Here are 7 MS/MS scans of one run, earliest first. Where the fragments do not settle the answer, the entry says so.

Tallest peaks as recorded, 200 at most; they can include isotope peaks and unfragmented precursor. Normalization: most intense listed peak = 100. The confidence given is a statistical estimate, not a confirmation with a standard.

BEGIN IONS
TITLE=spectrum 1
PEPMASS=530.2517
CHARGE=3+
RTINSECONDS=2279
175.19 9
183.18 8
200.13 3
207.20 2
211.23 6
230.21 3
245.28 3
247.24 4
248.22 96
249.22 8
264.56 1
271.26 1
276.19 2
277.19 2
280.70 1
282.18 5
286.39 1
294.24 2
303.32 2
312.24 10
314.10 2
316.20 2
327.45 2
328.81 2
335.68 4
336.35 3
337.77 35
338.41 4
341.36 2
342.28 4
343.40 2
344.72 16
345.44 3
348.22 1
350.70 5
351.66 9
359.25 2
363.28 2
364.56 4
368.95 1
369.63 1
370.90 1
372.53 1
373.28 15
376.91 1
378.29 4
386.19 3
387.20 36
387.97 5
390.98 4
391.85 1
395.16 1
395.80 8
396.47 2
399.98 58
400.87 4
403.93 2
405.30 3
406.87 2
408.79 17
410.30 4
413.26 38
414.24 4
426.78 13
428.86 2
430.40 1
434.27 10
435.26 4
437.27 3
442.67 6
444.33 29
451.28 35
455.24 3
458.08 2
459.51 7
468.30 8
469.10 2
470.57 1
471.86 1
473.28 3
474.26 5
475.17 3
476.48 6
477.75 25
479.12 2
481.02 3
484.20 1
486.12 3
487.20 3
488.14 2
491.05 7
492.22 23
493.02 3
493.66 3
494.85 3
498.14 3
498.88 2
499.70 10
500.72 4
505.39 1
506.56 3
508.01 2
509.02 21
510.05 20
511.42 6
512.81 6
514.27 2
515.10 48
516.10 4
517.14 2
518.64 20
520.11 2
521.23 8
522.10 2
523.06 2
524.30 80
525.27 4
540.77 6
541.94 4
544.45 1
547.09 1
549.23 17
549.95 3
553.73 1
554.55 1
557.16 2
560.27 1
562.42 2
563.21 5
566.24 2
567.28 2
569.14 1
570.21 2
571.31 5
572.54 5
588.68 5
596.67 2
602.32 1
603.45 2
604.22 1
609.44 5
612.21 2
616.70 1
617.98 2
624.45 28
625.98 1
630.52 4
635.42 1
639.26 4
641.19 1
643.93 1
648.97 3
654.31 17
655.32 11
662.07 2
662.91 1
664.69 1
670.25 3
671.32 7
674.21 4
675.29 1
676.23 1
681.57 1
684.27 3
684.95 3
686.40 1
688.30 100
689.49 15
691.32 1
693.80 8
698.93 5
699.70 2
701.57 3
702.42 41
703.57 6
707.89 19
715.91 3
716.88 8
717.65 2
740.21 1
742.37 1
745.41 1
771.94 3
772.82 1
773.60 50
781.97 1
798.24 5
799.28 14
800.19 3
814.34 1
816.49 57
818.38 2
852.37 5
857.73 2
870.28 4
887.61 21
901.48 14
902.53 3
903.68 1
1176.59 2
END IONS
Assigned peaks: nothing assigned
Top candidate: no confident match
Observed mass: 1587.733 Da

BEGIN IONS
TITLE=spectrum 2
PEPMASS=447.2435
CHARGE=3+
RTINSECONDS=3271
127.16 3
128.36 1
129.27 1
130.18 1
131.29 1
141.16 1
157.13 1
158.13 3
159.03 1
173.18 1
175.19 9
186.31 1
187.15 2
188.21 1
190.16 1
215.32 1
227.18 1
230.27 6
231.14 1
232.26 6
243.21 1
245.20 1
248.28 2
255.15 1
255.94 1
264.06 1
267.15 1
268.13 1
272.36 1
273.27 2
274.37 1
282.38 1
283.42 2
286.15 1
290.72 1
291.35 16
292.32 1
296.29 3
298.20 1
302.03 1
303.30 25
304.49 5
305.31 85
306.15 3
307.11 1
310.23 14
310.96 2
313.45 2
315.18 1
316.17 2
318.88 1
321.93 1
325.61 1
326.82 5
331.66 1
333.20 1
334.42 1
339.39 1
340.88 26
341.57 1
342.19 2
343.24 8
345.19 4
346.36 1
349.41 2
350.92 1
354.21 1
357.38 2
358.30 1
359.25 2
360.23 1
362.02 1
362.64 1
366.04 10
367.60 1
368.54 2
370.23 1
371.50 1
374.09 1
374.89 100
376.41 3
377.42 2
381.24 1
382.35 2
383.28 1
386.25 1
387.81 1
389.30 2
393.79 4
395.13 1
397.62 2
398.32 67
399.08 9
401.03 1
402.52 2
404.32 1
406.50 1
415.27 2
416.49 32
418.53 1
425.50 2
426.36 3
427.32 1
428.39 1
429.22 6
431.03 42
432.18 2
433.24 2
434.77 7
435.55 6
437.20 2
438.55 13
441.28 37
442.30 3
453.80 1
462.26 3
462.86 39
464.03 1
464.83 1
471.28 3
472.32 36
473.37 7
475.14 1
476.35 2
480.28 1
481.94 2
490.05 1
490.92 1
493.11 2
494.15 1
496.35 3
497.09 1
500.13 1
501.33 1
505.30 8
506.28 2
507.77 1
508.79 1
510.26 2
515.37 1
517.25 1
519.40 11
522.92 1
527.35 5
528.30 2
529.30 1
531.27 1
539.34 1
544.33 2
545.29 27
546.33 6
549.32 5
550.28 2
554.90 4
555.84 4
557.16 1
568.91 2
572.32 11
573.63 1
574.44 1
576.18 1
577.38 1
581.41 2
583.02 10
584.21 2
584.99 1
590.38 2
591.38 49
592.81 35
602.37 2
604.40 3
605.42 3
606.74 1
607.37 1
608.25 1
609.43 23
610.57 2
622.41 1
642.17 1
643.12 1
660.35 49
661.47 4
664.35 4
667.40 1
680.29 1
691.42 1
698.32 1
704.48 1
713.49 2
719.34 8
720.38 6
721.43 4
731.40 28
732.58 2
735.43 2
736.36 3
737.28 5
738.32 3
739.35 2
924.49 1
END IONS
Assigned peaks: [(158.13, "y1-17"), (175.19, "y1"), (232.26, "y2"), (303.30, "y3"), (305.31, "b3^2"), (340.88, "b4^2"), (343.24, "b1"), (366.04, "y7^2"), (398.32, "b5^2 or y4-18"), (416.49, "y4"), (434.77, "y8^2"), (441.28, "parent-18^3"), (462.86, "b6^2"), (472.32, "b2"), (473.37, "b2 13C"), (519.40, "b7^2"), (527.35, "y5-18"), (528.30, "y5-18 13C"), (545.29, "y5"), (546.33, "y5 13C"), (554.90, "b8^2"), (591.38, "b3-18"), (609.43, "b3"), (610.57, "b3 13C"), (660.35, "y6"), (661.47, "y6 13C"), (731.40, "y7"), (732.58, "y7 13C")]
Top candidate: (+229.16)-LEHADEIAGR
Confidence: 0.99
PTMs: a TMT 6/10/11-plex tag on the N-terminus; Share of listed intensity explained: 53%; Observed mass: 1338.709 Da

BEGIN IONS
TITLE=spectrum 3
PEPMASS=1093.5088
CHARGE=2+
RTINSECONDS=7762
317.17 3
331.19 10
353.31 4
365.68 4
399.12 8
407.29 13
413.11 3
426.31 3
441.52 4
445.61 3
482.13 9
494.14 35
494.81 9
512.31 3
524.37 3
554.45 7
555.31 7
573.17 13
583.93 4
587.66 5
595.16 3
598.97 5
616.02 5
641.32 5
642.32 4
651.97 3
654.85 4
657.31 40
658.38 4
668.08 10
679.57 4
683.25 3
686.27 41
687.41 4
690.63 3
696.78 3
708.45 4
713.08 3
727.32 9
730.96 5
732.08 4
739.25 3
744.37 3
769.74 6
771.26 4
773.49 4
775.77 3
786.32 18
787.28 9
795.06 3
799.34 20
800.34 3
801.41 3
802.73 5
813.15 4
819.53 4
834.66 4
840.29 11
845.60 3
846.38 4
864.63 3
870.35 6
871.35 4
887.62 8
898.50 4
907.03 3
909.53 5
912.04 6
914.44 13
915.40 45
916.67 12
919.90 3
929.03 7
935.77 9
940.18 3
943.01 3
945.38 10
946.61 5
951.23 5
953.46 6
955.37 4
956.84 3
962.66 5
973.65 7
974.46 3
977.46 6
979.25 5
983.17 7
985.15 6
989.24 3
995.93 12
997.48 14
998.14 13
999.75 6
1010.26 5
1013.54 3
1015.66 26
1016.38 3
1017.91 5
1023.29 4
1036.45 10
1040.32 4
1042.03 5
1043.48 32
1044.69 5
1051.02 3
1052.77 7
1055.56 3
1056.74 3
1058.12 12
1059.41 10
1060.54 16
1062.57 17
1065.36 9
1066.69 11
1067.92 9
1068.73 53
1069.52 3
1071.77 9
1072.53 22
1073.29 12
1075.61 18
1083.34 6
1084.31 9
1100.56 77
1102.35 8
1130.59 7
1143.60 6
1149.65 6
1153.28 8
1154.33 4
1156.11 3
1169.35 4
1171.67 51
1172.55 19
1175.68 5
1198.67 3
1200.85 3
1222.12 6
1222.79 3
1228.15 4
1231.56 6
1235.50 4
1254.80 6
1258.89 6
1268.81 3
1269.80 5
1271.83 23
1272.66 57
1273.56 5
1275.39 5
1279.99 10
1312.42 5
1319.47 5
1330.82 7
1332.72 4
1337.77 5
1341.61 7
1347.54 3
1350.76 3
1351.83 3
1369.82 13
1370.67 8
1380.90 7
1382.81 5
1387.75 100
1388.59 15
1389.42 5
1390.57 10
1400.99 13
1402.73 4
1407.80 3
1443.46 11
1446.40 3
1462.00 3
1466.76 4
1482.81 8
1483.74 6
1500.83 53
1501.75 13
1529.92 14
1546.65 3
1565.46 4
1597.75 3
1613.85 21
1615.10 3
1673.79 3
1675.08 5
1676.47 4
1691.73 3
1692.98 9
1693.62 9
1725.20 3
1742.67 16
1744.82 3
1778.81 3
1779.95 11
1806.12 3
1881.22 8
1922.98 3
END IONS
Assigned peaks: [(331.19, "b3"), (407.29, "y3"), (426.31, "b4-18"), (494.14, "y4"), (555.31, "b5-18"), (573.17, "b5"), (657.31, "y5"), (686.27, "b6"), (687.41, "b6 13C"), (786.32, "y6"), (787.28, "y6 13C"), (799.34, "b7"), (800.34, "b7 13C"), (914.44, "b8"), (915.40, "y7"), (997.48, "b9-18"), (1015.66, "b9"), (1043.48, "y8"), (1058.12, "y18^2"), (1068.73, "b10-18"), (1100.56, "y9"), (1143.60, "b11"), (1171.67, "y10"), (1172.55, "y10 13C"), (1271.83, "b12"), (1272.66, "y11"), (1273.56, "y11 13C"), (1382.81, "b13-18"), (1387.75, "y12"), (1388.59, "y12 13C"), (1400.99, "b13"), (1482.81, "y13-18"), (1500.83, "y13"), (1501.75, "y13 13C"), (1529.92, "b14"), (1613.85, "y14"), (1692.98, "b15"), (1742.67, "y15"), (1779.95, "b16")]
Top candidate: AC(+57.02)VLEILDTAGQEEYSTMR
Confidence: 0.99
PTMs: carbamidomethylation on C2; Share of listed intensity explained: 51%; Observed mass: 2185.003 Da

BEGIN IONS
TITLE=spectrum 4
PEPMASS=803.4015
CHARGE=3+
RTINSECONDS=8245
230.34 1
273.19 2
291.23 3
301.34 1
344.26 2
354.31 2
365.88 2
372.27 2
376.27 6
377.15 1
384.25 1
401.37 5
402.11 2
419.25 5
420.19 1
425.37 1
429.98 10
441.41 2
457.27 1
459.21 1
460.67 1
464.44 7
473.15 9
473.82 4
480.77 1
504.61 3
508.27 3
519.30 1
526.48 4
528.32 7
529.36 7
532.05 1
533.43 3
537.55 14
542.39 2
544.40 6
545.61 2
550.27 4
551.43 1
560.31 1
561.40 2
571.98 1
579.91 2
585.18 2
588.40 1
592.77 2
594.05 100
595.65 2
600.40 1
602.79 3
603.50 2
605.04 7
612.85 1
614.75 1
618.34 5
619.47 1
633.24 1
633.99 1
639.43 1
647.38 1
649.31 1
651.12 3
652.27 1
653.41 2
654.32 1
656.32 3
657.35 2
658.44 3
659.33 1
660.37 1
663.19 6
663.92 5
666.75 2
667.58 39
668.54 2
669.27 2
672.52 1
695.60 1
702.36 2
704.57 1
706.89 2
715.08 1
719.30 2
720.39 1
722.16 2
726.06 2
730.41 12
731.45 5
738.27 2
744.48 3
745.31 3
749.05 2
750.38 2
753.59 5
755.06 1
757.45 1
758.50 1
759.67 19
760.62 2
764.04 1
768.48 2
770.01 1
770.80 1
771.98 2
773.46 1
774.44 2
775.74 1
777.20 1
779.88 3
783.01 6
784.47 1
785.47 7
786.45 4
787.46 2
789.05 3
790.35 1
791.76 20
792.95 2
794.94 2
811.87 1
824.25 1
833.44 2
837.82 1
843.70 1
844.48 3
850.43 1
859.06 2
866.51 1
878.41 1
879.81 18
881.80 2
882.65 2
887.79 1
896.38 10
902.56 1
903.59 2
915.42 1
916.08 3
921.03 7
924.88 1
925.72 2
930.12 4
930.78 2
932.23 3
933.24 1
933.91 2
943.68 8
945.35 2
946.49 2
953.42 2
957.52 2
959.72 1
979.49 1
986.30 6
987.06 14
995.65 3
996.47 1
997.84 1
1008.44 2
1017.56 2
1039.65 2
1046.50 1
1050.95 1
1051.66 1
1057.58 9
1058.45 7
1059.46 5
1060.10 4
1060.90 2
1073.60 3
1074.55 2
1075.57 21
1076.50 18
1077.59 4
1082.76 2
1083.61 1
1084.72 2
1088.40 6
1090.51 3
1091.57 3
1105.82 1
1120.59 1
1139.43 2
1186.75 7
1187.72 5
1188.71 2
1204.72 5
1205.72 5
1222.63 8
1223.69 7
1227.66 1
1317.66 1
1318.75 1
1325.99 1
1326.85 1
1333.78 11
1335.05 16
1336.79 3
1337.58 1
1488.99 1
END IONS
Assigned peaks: [(291.23, "y3"), (419.25, "y4"), (420.19, "y4 13C"), (429.98, "b7^2"), (526.48, "b4-18"), (537.55, "b9^2"), (544.40, "b4"), (550.27, "y5"), (551.43, "y5 13C"), (594.05, "b10^2"), (667.58, "b11^2"), (730.41, "b5"), (731.45, "b5 13C"), (879.81, "b15^2"), (930.12, "b16^2"), (995.65, "b17^2"), (1057.58, "y10-18"), (1058.45, "y10-18 13C"), (1073.60, "b9"), (1074.55, "b9 13C"), (1075.57, "y10"), (1076.50, "y10 13C"), (1186.75, "b10"), (1187.72, "b10 13C"), (1222.63, "y11"), (1223.69, "y11 13C"), (1333.78, "b11")]
Top candidate: (+229.16)-AATAWAGSQLFPQQATMQGTN
Confidence: 0.99
PTMs: a TMT 6/10/11-plex tag on the N-terminus; Share of listed intensity explained: 42%; Observed mass: 2407.183 Da

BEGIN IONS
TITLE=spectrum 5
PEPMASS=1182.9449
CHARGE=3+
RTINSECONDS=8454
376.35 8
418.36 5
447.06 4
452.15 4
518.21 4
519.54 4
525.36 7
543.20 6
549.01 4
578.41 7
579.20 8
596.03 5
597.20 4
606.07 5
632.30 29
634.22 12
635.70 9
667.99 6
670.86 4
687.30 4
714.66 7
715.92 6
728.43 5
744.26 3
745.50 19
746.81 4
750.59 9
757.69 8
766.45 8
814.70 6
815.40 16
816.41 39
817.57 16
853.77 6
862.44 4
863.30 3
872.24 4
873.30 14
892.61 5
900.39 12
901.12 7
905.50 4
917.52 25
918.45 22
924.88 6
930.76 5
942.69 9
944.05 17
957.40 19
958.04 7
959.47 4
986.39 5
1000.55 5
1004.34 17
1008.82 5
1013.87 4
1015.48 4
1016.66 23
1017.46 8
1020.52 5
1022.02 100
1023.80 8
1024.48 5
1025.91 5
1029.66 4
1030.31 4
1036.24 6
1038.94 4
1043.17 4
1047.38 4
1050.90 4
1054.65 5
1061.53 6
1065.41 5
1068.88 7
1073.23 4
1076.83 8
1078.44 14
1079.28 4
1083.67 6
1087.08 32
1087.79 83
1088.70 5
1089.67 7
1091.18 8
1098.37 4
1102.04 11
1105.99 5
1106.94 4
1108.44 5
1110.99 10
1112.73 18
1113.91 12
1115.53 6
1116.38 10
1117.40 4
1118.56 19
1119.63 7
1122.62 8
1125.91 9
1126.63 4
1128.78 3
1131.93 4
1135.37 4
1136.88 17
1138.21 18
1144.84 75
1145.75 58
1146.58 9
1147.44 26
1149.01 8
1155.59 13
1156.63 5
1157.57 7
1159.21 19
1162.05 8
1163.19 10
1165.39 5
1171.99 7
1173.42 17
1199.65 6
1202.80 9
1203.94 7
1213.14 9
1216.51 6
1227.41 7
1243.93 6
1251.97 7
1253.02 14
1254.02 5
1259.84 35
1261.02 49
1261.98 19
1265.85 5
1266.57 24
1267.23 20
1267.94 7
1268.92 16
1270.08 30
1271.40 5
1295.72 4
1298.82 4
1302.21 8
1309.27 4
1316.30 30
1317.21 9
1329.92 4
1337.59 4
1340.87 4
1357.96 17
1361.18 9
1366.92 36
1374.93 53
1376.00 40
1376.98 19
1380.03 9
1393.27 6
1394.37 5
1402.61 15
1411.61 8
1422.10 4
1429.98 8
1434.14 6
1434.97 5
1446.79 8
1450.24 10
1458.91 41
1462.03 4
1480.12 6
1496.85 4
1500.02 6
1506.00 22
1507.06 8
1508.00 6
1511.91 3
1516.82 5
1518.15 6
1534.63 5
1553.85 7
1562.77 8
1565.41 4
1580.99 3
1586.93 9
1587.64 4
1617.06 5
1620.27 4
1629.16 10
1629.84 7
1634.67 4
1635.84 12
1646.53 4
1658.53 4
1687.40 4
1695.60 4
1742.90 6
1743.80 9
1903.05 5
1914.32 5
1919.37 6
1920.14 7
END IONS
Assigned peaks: [(376.35, "y1"), (632.30, "y4"), (745.50, "y5"), (750.59, "b8^2"), (816.41, "y6"), (917.52, "y7"), (957.40, "b12^2"), (1016.66, "y8"), (1022.02, "b13^2"), (1087.79, "b14^2"), (1144.84, "b15^2"), (1155.59, "b5"), (1156.63, "b5 13C"), (1173.42, "b16^2"), (1202.80, "y9"), (1203.94, "y9 13C"), (1259.84, "y10"), (1266.57, "b17^2"), (1268.92, "b6"), (1270.08, "y21^2"), (1743.80, "b10")]
Top candidate: (+229.16)-EK(+229.16)EYFIC(+57.02)AEN(+0.98)GLEMNGWVTAINAAK(+229.16)
Confidence: 0.60
Next best: (+229.16)-EK(+229.16)EYFIC(+57.02)AENGLEMN(+0.98)GWVTAINAAK(+229.16) (0.15)
Same sequence; the site is what is uncertain.
Observed mass: 3545.813 Da

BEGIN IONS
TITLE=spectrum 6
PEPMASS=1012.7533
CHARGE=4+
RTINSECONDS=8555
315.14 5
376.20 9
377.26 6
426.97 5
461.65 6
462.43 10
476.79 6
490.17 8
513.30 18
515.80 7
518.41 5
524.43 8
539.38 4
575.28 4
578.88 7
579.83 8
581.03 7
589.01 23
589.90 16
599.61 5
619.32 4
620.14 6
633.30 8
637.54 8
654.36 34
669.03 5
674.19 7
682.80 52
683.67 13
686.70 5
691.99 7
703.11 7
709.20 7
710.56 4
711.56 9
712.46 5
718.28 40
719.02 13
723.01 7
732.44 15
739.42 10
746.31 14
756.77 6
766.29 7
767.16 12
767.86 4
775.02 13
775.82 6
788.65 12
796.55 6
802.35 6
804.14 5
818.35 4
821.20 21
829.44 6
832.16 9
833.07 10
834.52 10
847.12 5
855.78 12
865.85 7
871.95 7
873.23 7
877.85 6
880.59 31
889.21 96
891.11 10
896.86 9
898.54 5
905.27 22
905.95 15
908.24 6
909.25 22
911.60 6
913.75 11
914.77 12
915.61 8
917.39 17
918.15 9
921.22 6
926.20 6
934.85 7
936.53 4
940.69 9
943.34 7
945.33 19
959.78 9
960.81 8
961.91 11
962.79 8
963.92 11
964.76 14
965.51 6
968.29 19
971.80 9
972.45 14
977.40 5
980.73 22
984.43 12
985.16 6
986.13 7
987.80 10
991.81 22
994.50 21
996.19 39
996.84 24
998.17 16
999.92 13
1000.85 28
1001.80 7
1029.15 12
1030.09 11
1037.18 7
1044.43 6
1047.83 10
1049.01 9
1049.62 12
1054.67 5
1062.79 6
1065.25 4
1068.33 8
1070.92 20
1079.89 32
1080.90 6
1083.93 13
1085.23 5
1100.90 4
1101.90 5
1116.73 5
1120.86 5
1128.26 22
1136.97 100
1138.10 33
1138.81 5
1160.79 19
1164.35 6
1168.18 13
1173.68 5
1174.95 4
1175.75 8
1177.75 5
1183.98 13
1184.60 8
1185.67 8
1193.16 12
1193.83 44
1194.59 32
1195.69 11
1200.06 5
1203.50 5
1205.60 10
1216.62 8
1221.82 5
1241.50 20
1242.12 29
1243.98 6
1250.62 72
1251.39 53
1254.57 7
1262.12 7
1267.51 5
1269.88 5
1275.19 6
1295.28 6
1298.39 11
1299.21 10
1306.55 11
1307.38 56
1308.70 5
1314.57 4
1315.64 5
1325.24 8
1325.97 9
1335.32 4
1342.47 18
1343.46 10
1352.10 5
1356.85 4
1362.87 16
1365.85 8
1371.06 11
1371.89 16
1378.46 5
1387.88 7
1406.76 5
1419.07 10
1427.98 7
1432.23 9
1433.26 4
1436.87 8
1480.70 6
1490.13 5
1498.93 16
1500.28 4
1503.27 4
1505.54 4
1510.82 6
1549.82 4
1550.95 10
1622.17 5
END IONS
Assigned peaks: [(513.30, "y4"), (518.41, "b3"), (619.32, "b4"), (732.44, "b5"), (996.19, "b17^2"), (1029.15, "y18^2"), (1079.89, "y19^2"), (1136.97, "y20^2"), (1175.75, "b20^2"), (1193.16, "y21^2"), (1306.55, "y23^2"), (1342.47, "y24^2"), (1371.06, "y25^2")]
Top candidate: (+229.16)-GAC(+57.02)TLNNSM(+15.99)LGAININTC(+57.02)QAATAEVFAHMNIPQIR isolated at M+1
Confidence: 0.55
Observed mass: 4046.984 Da (M+1 peak)

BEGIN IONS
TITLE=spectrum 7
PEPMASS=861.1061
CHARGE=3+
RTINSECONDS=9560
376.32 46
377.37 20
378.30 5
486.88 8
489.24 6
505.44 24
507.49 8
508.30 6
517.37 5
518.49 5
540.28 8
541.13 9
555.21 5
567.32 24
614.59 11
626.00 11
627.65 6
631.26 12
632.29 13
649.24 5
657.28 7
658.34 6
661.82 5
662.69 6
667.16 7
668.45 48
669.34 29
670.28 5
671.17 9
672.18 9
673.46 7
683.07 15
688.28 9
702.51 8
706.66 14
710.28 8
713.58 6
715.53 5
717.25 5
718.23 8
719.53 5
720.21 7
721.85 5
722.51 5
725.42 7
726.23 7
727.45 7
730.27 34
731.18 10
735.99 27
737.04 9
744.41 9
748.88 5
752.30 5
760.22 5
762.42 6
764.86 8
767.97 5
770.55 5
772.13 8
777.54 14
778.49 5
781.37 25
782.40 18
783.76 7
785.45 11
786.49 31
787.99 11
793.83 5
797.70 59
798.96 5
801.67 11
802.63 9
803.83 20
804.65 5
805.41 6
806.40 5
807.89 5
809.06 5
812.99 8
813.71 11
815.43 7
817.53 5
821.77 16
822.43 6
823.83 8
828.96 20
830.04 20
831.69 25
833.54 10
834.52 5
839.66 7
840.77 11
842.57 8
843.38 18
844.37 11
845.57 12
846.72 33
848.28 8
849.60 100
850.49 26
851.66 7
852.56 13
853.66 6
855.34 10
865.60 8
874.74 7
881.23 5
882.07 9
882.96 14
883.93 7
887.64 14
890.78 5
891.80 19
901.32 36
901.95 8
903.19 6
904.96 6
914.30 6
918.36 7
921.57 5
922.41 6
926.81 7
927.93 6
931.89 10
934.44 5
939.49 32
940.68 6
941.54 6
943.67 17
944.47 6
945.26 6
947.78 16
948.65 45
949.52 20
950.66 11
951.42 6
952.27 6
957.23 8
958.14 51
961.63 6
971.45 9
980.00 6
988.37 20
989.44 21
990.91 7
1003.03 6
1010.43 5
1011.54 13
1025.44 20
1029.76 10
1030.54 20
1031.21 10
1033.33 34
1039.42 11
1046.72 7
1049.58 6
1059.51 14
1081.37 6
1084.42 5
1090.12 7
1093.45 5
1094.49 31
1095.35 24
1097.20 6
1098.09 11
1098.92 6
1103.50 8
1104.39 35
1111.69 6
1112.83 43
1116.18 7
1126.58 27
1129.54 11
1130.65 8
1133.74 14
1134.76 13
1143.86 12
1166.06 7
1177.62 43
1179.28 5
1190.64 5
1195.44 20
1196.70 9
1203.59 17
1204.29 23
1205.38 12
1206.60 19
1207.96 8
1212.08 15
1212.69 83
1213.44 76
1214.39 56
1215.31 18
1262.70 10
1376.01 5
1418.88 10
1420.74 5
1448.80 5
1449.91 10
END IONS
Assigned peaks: nothing assigned
Top candidate: none found
Observed mass: 2580.296 Da

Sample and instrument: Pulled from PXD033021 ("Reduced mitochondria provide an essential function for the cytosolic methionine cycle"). The sample derives from Paratrimastix pyriformis. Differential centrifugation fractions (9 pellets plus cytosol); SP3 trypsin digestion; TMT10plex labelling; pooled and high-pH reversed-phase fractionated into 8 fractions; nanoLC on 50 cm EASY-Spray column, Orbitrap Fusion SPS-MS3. Sample details: material: cells; tmt channels: differential centrifugation subcellular fractions (LOPIT). Proteins were cut into peptides with trypsin. MS/MS on Orbitrap Fusion, fragmentation by CID. Expect fragment mass errors of up to 0.5 m/z.